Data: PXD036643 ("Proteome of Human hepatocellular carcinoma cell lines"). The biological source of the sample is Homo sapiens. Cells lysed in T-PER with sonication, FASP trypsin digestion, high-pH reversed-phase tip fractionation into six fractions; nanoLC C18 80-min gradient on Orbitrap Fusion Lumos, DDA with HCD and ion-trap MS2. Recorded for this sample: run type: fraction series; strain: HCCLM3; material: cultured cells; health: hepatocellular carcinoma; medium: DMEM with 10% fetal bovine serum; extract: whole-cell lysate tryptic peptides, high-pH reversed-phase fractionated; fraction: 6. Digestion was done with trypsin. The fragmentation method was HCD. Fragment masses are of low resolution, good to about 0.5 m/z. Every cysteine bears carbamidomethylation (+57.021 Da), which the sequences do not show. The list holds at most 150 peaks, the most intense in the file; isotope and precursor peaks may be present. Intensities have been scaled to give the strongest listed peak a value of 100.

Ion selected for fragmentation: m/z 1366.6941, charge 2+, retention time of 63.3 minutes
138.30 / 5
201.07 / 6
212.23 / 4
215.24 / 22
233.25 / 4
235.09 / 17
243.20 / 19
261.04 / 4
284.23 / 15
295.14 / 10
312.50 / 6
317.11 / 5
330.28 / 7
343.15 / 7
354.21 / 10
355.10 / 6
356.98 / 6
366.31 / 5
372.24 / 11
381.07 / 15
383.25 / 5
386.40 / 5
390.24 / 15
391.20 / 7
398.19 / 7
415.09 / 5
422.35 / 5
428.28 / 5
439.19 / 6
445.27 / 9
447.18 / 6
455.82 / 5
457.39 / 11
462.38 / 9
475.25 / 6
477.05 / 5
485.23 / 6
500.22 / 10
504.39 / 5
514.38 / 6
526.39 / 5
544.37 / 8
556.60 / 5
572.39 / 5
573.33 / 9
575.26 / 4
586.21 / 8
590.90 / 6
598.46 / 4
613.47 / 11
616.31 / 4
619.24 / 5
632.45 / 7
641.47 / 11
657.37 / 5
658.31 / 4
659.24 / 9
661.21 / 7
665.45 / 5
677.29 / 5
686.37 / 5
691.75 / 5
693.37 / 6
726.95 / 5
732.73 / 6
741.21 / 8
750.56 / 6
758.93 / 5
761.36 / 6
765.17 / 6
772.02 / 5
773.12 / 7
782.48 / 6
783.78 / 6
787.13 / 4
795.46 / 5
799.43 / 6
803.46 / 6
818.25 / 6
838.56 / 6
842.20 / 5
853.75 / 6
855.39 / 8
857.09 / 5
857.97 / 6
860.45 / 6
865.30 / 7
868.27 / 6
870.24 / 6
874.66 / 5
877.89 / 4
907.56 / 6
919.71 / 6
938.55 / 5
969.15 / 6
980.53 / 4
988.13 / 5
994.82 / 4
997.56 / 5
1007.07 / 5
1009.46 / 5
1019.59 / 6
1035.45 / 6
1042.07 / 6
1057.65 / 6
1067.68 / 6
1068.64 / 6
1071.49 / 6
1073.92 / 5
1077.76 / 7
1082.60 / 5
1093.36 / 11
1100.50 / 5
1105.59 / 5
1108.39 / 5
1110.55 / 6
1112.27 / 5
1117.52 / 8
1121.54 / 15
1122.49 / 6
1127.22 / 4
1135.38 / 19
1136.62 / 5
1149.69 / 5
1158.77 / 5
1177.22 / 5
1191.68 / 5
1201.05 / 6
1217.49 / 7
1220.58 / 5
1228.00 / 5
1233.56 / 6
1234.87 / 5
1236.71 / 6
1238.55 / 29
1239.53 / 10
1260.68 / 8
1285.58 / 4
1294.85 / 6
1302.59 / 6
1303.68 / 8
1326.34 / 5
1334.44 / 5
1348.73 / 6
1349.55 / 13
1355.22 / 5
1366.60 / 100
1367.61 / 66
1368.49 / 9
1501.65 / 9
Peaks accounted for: 215.24 a2 | 243.20 b2 | 284.23 y2 | 372.24 b3-H2O | 381.07 y3 | 390.24 b3 | 475.25 a4 | 485.23 b4-H2O | 500.22 y4-H2O | 572.39 b5-H2O | 632.45 y5 | 686.37 b6-H2O | 761.36 y6 | 799.43 b7-H2O | 1100.50 b10-NH3 | 1117.52 b10 | 1135.38 y9 | 1501.65 y13
Rank 1: EIFISNITQANPGIVTCLENHPHK
Assignment confidence: 0.99
Other possibilities: n/a
Formula: C120H190N34O37S
Calculated mass: 2731.3752 Da
Explained intensity: 16%
Cleavages seen: 9 of 23
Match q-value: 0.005
Source protein: Ubiquitin-like modifier-activating enzyme 6 (UBA6, A0AVT1)
Location: 215-238
Protein's organism: Homo sapiens
Measured neutral mass: 2731.374 Da